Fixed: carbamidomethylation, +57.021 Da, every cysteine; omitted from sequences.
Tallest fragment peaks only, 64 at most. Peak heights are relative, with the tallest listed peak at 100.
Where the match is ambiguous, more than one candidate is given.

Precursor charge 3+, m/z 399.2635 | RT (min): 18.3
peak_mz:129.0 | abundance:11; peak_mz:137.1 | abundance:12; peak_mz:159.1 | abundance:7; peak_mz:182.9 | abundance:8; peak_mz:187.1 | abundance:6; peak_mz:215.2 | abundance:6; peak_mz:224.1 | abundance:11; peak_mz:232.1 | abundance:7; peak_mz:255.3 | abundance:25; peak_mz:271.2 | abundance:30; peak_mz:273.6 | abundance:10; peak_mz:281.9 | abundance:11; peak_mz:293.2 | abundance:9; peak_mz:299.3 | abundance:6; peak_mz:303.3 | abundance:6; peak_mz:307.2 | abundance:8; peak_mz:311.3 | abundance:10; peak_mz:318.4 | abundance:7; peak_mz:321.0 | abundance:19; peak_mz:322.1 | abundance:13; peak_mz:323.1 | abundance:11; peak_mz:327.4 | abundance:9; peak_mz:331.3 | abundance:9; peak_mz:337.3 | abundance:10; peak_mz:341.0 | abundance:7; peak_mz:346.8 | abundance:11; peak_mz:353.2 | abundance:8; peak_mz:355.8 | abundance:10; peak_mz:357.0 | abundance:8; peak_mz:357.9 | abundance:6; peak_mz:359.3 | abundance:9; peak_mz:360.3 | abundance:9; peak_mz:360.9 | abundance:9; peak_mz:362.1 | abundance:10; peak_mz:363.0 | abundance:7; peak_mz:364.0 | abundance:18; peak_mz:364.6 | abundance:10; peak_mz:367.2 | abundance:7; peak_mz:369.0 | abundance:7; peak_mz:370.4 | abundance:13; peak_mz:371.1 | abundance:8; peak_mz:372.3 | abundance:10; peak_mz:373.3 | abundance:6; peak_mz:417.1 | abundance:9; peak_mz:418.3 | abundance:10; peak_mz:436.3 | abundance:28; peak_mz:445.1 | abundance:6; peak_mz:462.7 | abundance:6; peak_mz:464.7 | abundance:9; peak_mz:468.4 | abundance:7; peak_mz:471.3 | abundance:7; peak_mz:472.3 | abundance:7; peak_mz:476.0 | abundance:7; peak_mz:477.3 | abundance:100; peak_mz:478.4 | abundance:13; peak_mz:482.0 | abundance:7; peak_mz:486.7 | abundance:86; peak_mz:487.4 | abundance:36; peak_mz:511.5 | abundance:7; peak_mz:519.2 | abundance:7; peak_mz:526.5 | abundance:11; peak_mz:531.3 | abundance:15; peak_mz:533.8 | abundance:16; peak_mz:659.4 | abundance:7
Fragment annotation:
mz,ion
418.3,y3+ +K(+8)PR(+10)
531.3,y4+ +L
659.4,y5+ +Q
436.3,y7++ +IV
486.7,y8++ +T
224.1,b2+ +SK(+8)
307.2,b3-H2O+
Interpretation: SK(+8)TIVQLK(+8)PR(+10) (confidence 99%)
Modified residues: a heavy SILAC label on K2, a heavy SILAC label on K8 and a heavy SILAC label on R10
Molecular formula: C34[13C]18H96N8[15N]8O14
Calculated mass: 1194.7659 Da
Mass error: +2.3 ppm
Intensity explained: 20%
Backbone bonds with an ion: 5 of 9
From protein: Microtubule-actin cross-linking factor 1, isoforms 1/2/3/4/5 (MACF1, Q9UPN3)
Location: 852-861

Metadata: The sample originates from Homo sapiens. Conditions of this sample: strain: RPE-1; material: cell lysate; extract: GFP nanotrap immunoprecipitation; silac channels: GFP (light), GFP-SNX3 (medium), GFP-SNX12 (heavy). Peptides were produced with trypsin as the protease. Which instrument and fragmentation? LTQ Orbitrap Velos and CID. Fragment tolerance: 0.5 m/z.